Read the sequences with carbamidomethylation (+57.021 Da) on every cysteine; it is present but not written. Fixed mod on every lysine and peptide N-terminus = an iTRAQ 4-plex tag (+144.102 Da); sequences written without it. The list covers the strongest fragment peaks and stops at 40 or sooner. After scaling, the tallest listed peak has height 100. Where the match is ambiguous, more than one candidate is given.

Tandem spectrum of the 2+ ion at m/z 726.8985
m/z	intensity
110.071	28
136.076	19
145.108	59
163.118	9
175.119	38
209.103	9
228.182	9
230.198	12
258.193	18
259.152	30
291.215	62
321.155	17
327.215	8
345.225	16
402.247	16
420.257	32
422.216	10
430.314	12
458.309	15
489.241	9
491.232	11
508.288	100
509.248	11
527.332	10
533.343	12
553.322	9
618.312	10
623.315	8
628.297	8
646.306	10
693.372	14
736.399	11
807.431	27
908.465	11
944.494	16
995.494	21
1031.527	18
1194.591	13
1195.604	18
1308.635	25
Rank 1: LSLSTNCIEK (prob. 99%)
Mods: only the fixed ones | Chemical formula: C56[13C]6H109N15[15N]2O20S | Explained intensity: 44% | Protein: Dynein axonemal light chain 1 (Dnal1, Q05A62) | Position in protein: 53-62 | Taxon: Mus musculus | Residues whose order the peaks leave open: T5-N6
Assignments:
110.071	28	n/a
136.076	19	n/a
145.108	59	whole tag
163.118	9	n/a
175.119	38	n/a
209.103	9	n/a
228.182	9	n/a
230.198	12	a1
258.193	18	b1
259.152	30	n/a
291.215	62	y1
321.155	17	n/a
327.215	8	b2-H2O
345.225	16	b2
402.247	16	y2-H2O
420.257	32	y2
422.216	10	n/a
430.314	12	a3
458.309	15	b3
489.241	9	y7-H2O^2
491.232	11	n/a
508.288	100	n/a
509.248	11	n/a
527.332	10	b4-H2O
533.343	12	y3
553.322	9	n/a
618.312	10	n/a
623.315	8	n/a
628.297	8	n/a
646.306	10	n/a
693.372	14	y4
736.399	11	n/a
807.431	27	n/a
908.465	11	y6
944.494	16	n/a
995.494	21	y7
1031.527	18	n/a
1194.591	13	n/a
1195.604	18	y9
1308.635	25	n/a

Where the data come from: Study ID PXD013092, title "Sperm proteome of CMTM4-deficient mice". Derived from Mus musculus. Peptides were produced with trypsin as the protease. Spectrometer: Q Exactive.